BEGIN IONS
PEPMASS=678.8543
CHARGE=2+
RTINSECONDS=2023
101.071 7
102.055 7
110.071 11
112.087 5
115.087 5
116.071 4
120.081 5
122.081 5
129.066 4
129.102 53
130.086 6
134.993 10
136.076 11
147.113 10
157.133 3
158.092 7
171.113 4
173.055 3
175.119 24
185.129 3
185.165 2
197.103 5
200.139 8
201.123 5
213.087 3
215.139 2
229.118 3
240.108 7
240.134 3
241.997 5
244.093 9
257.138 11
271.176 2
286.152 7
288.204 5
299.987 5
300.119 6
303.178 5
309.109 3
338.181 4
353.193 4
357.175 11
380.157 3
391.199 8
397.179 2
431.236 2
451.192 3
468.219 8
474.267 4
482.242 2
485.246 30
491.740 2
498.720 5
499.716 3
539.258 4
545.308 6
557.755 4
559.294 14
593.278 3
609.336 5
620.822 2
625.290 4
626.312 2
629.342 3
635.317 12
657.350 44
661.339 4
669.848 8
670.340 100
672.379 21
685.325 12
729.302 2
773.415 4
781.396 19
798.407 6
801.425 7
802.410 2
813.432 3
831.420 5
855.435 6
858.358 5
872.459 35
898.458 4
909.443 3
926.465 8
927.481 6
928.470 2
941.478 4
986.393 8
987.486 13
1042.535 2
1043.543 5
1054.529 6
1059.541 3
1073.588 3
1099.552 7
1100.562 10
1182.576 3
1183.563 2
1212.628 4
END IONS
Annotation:
175.119	y1
303.178	y2
431.236	y3
559.294	y5
672.379	y6
801.425	y7
872.459	y8
987.486	y9
1100.562	y10
257.138	b2
485.246	b4
685.325	b6
798.407	b7
855.435	b8
926.465	b9
1054.529	b10
1182.576	b11
158.092	y1-NH3
286.152	y2-NH3
240.108	b2-NH3
353.193	b3-NH3
468.219	b4-NH3
539.258	b5-NH3
391.199	b7-NH3²⁺
909.443	b9-NH3
669.848	prec-H2O²⁺
670.340	prec-NH3²⁺
129.066	internal GA
171.113	internal LG
201.123	internal LD-CO
229.118	internal LD
101.071	immonium Q
102.055	immonium E
112.087	immonium R-NH3
Proposed sequence: [+43.0058]-GRLDAELGAQQR (0.99)
PTMs: carbamylation on the N-terminus
Formula: C54H93N21O20
Calculated mass: 1355.6906 Da
Share of listed intensity explained: 50%
Backbone bonds with an ion: 10 of 11
Protein match: Synemin (SYNM, O15061)
Organism: Homo sapiens
Observed mass: 1355.694 Da

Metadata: Source organism: Homo sapiens. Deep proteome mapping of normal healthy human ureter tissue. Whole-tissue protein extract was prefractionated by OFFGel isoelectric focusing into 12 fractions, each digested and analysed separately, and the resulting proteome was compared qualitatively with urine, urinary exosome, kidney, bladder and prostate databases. Experimental condition: run type: fraction series; material: ureter tissue; clinical group: healthy; extract: whole tissue protein extract, OFFGel isoelectric focusing prefractionation, tryptic digest; method: Q Exactive, 120 min reversed-phase gradient, DDA; fraction: OFFGel fraction 4. Peptides were produced with trypsin as the protease. The data were collected using HCD fragmentation.